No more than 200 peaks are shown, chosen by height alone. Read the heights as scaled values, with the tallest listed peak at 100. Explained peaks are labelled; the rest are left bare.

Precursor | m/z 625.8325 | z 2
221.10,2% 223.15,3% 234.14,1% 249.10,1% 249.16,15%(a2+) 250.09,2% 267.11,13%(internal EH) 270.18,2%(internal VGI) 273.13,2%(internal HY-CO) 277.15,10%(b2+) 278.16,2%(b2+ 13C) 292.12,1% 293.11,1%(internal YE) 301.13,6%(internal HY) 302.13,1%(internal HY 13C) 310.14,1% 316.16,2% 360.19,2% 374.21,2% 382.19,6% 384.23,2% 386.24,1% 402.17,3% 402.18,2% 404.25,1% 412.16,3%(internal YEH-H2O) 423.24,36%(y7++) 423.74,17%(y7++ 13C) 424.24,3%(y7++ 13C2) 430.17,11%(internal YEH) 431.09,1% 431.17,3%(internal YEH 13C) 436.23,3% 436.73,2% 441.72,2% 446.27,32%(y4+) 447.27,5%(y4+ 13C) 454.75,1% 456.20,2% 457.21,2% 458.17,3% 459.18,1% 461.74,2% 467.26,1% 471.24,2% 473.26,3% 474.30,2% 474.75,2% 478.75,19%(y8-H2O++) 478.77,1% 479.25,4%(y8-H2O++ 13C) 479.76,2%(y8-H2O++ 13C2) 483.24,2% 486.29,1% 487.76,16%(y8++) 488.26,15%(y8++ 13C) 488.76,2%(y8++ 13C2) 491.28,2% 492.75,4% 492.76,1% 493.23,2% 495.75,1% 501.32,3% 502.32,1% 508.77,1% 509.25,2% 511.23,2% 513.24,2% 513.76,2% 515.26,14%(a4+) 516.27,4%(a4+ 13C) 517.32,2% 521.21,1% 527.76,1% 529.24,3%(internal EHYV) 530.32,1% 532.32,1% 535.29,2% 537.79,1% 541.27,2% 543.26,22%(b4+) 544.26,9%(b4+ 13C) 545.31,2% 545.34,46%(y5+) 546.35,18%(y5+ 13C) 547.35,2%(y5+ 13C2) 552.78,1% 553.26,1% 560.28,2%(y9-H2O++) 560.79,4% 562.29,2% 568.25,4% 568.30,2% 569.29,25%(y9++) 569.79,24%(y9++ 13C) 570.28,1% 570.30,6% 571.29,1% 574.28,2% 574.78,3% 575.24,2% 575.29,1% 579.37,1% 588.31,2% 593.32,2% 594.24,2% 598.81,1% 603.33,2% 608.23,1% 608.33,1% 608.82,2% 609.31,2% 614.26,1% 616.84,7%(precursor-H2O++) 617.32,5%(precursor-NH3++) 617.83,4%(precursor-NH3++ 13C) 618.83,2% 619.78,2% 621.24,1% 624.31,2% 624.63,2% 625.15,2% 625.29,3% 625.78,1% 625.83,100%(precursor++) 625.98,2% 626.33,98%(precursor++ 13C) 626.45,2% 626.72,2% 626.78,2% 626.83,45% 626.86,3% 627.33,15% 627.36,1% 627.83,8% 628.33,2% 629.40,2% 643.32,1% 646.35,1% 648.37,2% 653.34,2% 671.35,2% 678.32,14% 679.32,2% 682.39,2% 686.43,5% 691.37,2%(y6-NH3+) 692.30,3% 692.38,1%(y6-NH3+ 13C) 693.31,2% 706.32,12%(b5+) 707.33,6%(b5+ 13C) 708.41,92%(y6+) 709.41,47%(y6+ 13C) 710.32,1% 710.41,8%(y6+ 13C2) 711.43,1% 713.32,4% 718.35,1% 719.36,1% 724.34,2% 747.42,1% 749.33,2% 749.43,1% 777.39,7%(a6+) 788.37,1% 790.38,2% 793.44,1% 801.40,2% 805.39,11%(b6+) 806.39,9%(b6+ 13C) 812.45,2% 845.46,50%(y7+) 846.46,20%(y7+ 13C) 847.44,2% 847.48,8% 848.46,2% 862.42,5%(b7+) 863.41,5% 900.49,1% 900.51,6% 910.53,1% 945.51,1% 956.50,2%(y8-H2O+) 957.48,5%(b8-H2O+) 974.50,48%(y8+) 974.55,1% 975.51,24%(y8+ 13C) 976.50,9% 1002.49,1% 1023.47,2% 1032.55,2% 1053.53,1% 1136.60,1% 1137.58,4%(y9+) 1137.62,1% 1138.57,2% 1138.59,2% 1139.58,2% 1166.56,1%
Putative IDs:
#1 LYEHYVGITR (prob. 99%)
Modified residues: none | Formula: C58H87N15O16 | Calculated monoisotopic mass: 1249.6455 Da | Share of listed intensity explained: 72% | Bond coverage: 7 of 9 | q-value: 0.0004 | Precursor neutral mass: 1249.650 Da | Stretches of unproven order: I8-R10

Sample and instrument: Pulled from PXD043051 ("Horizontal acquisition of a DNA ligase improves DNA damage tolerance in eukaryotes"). The sample was sourced from Adineta vaga. Protease: trypsin. Instrument = timsTOF Pro.